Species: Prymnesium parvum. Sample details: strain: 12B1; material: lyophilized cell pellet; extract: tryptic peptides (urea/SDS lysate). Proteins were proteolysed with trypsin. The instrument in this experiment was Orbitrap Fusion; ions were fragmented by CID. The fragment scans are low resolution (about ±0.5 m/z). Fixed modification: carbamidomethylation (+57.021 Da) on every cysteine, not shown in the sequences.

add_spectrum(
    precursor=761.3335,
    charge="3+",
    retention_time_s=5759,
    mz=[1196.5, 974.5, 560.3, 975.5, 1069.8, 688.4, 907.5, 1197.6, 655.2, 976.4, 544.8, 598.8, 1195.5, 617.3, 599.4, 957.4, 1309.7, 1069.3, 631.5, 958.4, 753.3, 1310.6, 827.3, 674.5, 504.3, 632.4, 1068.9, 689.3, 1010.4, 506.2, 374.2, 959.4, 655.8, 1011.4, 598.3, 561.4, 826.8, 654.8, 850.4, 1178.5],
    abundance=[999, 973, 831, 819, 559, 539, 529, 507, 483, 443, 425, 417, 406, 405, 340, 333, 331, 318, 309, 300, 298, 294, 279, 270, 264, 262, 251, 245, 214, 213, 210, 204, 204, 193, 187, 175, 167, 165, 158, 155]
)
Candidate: GPFGGYDEEGWLGDNGAGEQVK - fairly high, 90%
Elemental formula: C100H140N26O36
Precursor mass error: -6.0 ppm
Explained intensity: 34%
Cleavages seen: 7 of 21
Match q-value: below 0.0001
From protein: Chlorophyll a-b binding protein, chloroplastic (AB1Y20_013028, A0AB34IKD1)
Protein positions: 60-81
Taxon: Prymnesium parvum
Measured neutral mass: 2280.979 Da
Fragment annotation: 374.2 y3 | 560.3 y5 | 561.4 y5 13C | 598.3 b11++ | 631.5 y6 | 655.2 b12++ | 674.5 b13-H2O++ | 688.4 y7 | 689.3 y7 13C | 826.8 b16++ | 974.5 y10 | 1068.9 b21++ | 1195.5 b11